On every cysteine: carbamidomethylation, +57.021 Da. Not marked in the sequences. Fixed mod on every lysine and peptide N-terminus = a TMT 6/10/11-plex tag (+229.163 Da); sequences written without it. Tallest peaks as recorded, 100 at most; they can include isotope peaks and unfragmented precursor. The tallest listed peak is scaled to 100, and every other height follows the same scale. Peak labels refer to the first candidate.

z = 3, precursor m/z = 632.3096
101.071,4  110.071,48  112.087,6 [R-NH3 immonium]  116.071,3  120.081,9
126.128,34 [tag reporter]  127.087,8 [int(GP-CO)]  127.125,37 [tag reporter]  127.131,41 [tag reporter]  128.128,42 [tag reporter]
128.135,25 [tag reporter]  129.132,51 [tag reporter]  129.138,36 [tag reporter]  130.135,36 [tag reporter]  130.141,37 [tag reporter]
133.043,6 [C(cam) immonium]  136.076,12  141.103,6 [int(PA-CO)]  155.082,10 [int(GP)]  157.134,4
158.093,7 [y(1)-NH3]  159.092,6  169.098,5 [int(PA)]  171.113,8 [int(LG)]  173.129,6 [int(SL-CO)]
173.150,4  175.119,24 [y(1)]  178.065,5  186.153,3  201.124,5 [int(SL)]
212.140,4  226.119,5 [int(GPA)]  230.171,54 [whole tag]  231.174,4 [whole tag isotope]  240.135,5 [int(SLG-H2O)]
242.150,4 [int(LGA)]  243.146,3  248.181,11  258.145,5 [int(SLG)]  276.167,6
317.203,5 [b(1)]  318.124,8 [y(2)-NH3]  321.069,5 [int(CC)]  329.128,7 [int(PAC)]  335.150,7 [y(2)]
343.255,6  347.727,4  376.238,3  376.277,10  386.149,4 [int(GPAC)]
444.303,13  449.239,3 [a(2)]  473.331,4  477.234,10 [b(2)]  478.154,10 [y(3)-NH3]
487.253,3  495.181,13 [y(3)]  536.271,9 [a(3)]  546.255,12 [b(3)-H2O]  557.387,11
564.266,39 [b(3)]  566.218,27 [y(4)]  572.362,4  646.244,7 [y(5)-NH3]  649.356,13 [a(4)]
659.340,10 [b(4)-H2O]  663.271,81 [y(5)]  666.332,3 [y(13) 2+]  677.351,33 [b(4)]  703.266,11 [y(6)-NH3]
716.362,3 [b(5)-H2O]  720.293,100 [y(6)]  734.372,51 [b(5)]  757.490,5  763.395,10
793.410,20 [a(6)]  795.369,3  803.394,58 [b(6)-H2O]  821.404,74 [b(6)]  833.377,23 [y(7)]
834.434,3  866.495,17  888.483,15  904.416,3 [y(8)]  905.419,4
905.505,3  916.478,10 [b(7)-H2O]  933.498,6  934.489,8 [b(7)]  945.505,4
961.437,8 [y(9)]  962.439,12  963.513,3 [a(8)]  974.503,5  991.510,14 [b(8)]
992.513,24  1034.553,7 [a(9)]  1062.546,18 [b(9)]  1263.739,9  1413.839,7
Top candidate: SCSLGSLGALGPACCR (confidence 0.99)
PTMs: only the fixed ones
Chemical formula: C73[13C]4H132N23[15N]O25S3
Monoisotopic mass: 1893.9062 Da
Backbone bonds with an ion: 15 of 15
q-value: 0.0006
Protein: RISC-loading complex subunit TARBP2 (TARBP2, Q15633)
Residues: 281-296
Observed mass: 1893.907 Da
Order not shown by the fragments: none

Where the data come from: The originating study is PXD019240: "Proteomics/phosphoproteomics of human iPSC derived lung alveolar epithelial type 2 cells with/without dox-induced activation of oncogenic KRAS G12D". Biological source: Homo sapiens. Conditions of this sample: strain: iPSC line with NKX2-1 GFP and SFTPC tdTomato reporters; material: iPSC-derived alveolar epithelial type 2 cells; genotype: doxycycline-inducible KRAS G12D in AAVS1; extract: whole proteome; tmt mix: doxycycline vs vehicle. enzyme=trypsin. The instrument was Q Exactive HF-X. Note that fragments of known charge are reported as if singly charged.